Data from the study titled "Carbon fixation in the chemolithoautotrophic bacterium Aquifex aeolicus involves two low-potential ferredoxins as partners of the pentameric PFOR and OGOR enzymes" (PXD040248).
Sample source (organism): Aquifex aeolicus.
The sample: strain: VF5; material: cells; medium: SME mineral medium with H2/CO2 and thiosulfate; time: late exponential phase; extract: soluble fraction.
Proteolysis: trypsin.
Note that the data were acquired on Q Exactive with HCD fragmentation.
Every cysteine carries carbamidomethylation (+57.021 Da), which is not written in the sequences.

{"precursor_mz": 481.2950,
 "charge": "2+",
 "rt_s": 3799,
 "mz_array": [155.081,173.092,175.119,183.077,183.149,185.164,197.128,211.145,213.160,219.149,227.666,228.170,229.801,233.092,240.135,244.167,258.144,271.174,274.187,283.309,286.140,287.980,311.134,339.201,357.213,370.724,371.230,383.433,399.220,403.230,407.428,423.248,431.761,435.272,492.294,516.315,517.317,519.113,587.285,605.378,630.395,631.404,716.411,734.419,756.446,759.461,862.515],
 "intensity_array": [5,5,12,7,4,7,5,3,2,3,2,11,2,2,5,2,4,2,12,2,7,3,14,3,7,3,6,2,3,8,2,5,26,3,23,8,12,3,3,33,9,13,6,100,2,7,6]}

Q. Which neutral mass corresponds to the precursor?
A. In daltons, 960.575, from (m/z − 1.00728) × 2.

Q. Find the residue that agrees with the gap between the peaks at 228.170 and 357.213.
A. The gap equals 129.043 and corresponds to glutamate (E), which has a residue mass of 129.043.

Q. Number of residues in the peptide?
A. 8 residues long.

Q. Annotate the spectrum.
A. 175.119 -> y1 | 211.145 -> b2-NH3 | 228.170 -> b2 | 240.135 -> internal KE-H2O | 258.144 -> internal KE | 271.174 -> y2-NH3 | 339.201 -> b3-H2O | 357.213 -> b3 | 371.230 -> internal KEL | 423.248 -> y7-NH3++ | 431.761 -> y7++ | 435.272 -> y3 | 492.294 -> y4 | 605.378 -> y5 | 716.411 -> y6-H2O | 734.419 -> y6 | 862.515 -> y7

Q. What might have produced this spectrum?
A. VKELGFLR (99%)

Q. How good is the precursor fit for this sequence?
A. -0.2 ppm, based on a calculated m/z of 481.2951.